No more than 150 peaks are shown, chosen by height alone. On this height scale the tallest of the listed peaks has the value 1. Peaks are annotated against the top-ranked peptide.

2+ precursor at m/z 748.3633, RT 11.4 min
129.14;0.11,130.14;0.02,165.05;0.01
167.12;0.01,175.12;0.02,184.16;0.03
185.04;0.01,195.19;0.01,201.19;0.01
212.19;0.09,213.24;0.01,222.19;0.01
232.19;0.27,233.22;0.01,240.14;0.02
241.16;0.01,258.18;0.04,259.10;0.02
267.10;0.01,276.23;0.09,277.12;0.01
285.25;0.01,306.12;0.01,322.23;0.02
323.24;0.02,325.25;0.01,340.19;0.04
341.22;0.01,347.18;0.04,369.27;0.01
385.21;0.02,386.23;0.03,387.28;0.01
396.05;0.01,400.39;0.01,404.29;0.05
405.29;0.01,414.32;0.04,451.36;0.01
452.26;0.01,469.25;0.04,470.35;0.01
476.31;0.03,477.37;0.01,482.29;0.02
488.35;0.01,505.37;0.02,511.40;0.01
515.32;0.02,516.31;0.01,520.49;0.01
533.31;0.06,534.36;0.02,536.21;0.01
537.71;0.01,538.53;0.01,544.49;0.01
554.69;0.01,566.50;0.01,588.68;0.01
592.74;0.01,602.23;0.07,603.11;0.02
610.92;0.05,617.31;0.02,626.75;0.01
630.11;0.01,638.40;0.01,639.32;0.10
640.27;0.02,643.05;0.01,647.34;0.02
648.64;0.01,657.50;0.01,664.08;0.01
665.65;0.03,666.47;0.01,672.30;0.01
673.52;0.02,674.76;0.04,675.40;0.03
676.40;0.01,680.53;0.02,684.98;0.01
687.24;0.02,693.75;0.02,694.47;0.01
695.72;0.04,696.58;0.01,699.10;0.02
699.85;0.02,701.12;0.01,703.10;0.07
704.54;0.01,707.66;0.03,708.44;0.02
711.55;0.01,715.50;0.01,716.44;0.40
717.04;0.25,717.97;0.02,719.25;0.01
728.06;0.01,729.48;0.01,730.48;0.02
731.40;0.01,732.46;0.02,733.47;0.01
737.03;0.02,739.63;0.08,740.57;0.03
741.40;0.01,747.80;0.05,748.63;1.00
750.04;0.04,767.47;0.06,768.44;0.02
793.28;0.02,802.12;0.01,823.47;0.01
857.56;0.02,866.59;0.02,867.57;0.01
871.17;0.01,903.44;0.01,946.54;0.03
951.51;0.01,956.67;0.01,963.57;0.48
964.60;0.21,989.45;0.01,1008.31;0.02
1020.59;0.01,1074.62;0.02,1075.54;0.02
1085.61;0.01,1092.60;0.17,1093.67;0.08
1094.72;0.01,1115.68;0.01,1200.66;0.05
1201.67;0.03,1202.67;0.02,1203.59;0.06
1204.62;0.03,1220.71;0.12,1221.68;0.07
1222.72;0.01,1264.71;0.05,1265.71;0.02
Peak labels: 175.12 (y1 +R); 232.19 (y2 +G); 347.18 (y3 +D); 476.31 (y4 +E); 639.32 (y5 +Y); 767.47 (y6 +K); 866.59 (y7 +V); 963.57 (y8 +P); 1092.60 (y9 +E); 1220.71 (y10 +Q); 610.92 (y10^2); 276.23 (b2 +M(+15.99)K); 404.29 (b3 +Q); 533.31 (b4 +E); 729.48 (b6 +PV); 857.56 (b7 +K); 1020.59 (b8 +Y); 1264.71 (b10 +ED); 946.54 (y8-NH3); 1074.62 (y9-H2O); 1075.54 (y9-NH3); 1203.59 (y10-NH3); 258.18 (b2-H2O); 386.23 (b3-H2O); 515.32 (b4-H2O); 505.37 (a4); 739.63 (p-H2O^2); 405.29 (b3 iso1); 477.37 (y4 iso1); 534.36 (b4 iso1); 640.27 (y5 iso1); 768.44 (y6 iso1); 867.57 (y7 iso1); 964.60 (y8 iso1); 1093.67 (y9 iso1); 1204.62 (y10-NH3 iso1); 1221.68 (y10 iso1); 1265.71 (b10 iso1)
Candidates, best first:
  M(+15.99)KQEPVKYEDGR, probability 99%
Intensity explained: 40%
From protein: Uncharacterized protein (A0A913XH81)
Organism: Exaiptasia diaphana
Observed mass: 1494.712 Da

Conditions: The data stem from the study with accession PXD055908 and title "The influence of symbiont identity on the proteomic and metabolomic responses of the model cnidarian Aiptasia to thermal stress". Sampled organism(s): Exaiptasia diaphana. Conditions of this sample: material: host tissue fraction (symbionts removed). Digestion was done with trypsin. Instrument used: Orbitrap Fusion Lumos. Fragmentation used: HCD. Fragment masses are of low resolution, good to about 0.5 m/z.